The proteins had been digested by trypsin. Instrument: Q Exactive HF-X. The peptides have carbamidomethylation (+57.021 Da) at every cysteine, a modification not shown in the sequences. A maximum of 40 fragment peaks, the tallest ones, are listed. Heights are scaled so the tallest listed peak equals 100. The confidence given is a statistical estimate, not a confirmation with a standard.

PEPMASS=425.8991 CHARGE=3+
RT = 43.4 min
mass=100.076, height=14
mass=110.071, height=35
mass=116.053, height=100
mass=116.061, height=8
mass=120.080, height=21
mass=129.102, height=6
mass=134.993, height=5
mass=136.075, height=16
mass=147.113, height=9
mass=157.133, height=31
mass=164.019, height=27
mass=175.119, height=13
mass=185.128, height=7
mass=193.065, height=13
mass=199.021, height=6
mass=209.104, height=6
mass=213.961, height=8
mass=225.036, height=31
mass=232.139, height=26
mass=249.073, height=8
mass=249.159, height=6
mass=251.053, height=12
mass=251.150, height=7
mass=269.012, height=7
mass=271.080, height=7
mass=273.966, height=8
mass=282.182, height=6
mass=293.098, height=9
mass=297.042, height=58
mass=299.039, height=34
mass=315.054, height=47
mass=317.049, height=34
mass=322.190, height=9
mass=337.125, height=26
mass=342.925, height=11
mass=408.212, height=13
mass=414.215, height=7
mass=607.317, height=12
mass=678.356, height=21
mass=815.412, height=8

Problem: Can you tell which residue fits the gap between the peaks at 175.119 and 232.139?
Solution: Spacing 57.020 -> glycine (G), residue mass 57.021.

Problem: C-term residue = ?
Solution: Residue: arginine (R).

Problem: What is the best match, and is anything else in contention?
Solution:
  AIYLHAFLDGR	very strong

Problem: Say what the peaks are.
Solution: imm(H) (110.071), imm(F) (120.080), imm(Y) (136.075), a(2) (157.133), y(1) (175.119), b(2) (185.128), y(2) (232.139), y(7)²⁺ (408.212), internal-YLH (414.215), y(5) (607.317), y(6) (678.356), y(7) (815.412)